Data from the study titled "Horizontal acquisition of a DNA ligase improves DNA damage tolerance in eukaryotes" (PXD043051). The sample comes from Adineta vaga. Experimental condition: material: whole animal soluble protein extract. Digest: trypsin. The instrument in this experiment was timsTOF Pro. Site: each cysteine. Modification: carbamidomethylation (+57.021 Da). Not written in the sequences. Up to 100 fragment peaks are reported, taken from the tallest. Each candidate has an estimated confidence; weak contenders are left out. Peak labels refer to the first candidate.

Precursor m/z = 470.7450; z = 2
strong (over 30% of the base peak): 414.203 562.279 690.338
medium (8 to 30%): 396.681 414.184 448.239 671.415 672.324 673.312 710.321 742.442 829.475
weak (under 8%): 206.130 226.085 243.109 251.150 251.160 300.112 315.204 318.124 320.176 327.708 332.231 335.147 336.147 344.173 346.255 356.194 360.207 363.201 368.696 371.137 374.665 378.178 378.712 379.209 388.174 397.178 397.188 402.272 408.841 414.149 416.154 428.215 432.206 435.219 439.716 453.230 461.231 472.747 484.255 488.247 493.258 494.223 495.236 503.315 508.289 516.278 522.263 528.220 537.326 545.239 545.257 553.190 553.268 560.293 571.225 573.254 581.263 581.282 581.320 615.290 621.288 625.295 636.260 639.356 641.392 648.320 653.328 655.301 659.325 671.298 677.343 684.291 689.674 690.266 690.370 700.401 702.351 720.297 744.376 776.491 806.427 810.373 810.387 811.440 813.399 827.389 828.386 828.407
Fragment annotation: 335.15 [y2 +CR], 448.24 [y3 +L], 562.28 [y4 +N], 690.34 [y5 +Q], 827.39 [y6 +H], 414.20 [y6^2], 251.15 [b2 +LH], 379.21 [b3 +Q], 493.26 [b4 +N], 318.12 [y2-NH3], 545.26 [y4-NH3], 673.31 [y5-NH3], 810.37 [y6-NH3], 243.11 [int(QN)], 356.19 [int(QNL)]
Candidates:
- LHQNLCR, confident
Formula: C38H65N15O11S; Monoisotopic mass: 939.4709 Da; Cleavages seen: 5 of 6; Order not fixed by the main ion series: C6-R7